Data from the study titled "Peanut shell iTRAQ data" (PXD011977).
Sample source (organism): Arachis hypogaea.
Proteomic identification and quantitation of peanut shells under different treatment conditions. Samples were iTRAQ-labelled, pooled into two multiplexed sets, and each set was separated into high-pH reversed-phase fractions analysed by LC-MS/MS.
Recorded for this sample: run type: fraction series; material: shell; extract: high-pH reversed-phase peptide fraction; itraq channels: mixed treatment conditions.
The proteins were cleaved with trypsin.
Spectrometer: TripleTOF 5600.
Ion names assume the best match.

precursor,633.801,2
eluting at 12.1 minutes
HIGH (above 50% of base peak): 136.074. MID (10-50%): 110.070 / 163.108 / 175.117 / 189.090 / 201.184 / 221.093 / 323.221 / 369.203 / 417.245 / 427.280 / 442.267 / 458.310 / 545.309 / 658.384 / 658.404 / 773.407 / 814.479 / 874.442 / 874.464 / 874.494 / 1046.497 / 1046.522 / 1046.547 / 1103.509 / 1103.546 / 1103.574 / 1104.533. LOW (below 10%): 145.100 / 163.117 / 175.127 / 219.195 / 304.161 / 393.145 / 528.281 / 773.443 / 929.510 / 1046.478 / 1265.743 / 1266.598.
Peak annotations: 136.074 (Y immonium) | 175.117 (y_1) | 221.093 (b_2) | 304.161 (y_2) | 393.145 (b_4) | 417.245 (y_3) | 528.281 (y_4-NH3) | 545.309 (y_4) | 658.384 (y_5) | 773.407 (y_6) | 874.464 (y_7) | 1046.522 (y_9) | 1103.546 (y_10) | 1266.598 (p)
First choice: YGGDTDLQLER
Match probability: 99%
Modifications: none; Formula: C53H83N15O21; Monoisotopic mass: 1265.5888 Da; Intensity explained: 49%; Cleavages seen: 9 of 10; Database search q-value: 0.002; Source protein: Tubulin beta chain (Ahy_B02g060954, A0A445AJN6); Protein positions: 36-46; Organism: Arachis hypogaea; Stretches of unproven order: G3-D4